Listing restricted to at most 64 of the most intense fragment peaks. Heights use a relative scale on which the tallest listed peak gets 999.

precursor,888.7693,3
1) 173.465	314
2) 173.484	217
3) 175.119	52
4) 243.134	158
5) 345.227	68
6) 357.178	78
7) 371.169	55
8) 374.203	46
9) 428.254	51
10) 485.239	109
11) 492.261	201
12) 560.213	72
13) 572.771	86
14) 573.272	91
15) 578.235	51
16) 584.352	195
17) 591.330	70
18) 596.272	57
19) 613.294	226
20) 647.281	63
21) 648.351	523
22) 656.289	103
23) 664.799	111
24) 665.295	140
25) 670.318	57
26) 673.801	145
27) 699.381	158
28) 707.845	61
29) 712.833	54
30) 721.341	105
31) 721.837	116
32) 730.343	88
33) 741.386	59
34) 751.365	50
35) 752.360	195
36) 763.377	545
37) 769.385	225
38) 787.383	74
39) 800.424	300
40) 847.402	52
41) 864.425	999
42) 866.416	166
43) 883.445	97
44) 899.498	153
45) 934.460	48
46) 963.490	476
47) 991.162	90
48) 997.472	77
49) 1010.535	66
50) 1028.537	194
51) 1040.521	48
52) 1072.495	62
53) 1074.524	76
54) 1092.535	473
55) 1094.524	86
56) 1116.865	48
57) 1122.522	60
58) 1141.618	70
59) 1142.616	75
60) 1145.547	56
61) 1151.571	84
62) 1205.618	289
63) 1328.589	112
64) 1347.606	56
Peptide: IENQQGVNNFDSILEVTDGVM(ox)VAR
Match probability: 99%
PTMs: oxidation on M21
Calculated mass: 2663.2861 Da
Precursor error: -0.0 ppm
Intensity explained: 68%
Bond coverage: 17 of 23
Organism: Schizosaccharomyces japonicus
Neutral mass: 2663.286 Da
Stretches of unproven order: I1-E2, F10-I13, V22-A23
Fragment assignments: 175.119 [y1] | 243.134 [b2] | 345.227 [y3] | 357.178 [b3] | 371.169 [internal-NQQ] | 485.239 [b4] | 492.261 [y4] | 584.352 [y6-CH4SO] | 591.330 [y5] | 596.272 [b5-NH3] | 613.294 [b5] | 648.351 [y6] | 670.318 [b6] | 699.381 [y7-CH4SO] | 741.386 [a7] | 752.360 [b7-NH3] | 763.377 [y7] | 769.385 [b7] | 800.424 [y8-CH4SO] | 847.402 [y8-NH3] | 864.425 [y8] | 899.498 [y9-CH4SO] | 963.490 [y9] | 997.472 [b9] | 1028.537 [y10-CH4SO] | 1074.524 [y10-H2O] | 1092.535 [y10] | 1141.618 [y11-CH4SO] | 1142.616 [y11-CH4SO iso1] | 1205.618 [y11] | 1328.589 [b12-H2O]

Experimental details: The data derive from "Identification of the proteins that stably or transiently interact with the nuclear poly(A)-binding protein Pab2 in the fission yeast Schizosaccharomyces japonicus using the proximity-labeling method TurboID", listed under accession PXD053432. Sample origin: Schizosaccharomyces japonicus. Recorded for this sample: material: vegetative cells; genotype: parental strain (untagged); treatment: no bait (parental control); extract: streptavidin enrichment of biotinylated proteins. Protein digestion was performed with trypsin. The peptide ions were fragmented by HCD; the mass spectrometer was Orbitrap Fusion.